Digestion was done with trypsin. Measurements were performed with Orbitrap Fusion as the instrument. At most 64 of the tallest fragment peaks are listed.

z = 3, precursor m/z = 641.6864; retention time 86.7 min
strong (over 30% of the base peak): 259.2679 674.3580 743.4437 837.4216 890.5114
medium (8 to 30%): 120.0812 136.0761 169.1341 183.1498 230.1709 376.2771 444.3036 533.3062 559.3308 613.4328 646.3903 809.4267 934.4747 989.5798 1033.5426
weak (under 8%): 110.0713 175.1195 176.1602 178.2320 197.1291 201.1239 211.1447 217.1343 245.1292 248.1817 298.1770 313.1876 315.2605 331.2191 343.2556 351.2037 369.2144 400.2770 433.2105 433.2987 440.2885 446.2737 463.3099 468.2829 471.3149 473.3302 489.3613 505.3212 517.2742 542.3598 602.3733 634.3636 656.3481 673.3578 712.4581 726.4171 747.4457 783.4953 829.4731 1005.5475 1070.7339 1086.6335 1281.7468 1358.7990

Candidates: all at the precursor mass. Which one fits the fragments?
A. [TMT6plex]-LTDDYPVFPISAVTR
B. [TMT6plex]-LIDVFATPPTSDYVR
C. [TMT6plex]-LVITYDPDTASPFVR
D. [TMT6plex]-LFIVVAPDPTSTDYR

It is A, [TMT6plex]-LTDDYPVFPISAVTR. Looking at matched b and y ions, we get 15 for A, 6 for B, 2 for C and 2 for D.

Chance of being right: 99%
Peak labels: 175.12 [y1], 446.27 [y4], 533.31 [y5], 646.39 [y6], 743.44 [y7], 890.51 [y8], 989.58 [y9], 1086.63 [y10], 343.26 [b1], 444.30 [b2], 559.33 [b3], 674.36 [b4], 837.42 [b5], 934.47 [b6], 1033.54 [b7], 726.42 [y7-NH3], 656.35 [b4-H2O], 315.26 [a1], 809.43 [a5], 1005.55 [a7], 169.13 [internal-PV-CO], 183.15 [internal-PI-CO], 197.13 [internal-PV], 201.12 [internal-IS], 211.14 [internal-PI], 217.13 [internal-FP-CO], 245.13 [internal-FP], 298.18 [internal-PIS], 369.21 [internal-PISA], 468.28 [internal-PISAV], 120.08 [immonium F], 136.08 [immonium Y], 230.17 [intact tag]
Probable second peptide in the scan: [TMT6plex]-GIALAGAYEVLEEK[TMT6plex] [z=3] - 376.28 [y1], 400.28 [b2], 471.31 [b3], 505.32 [y2], 634.36 [y3], 712.46 [b6], 747.45 [y4], 783.50 [b7]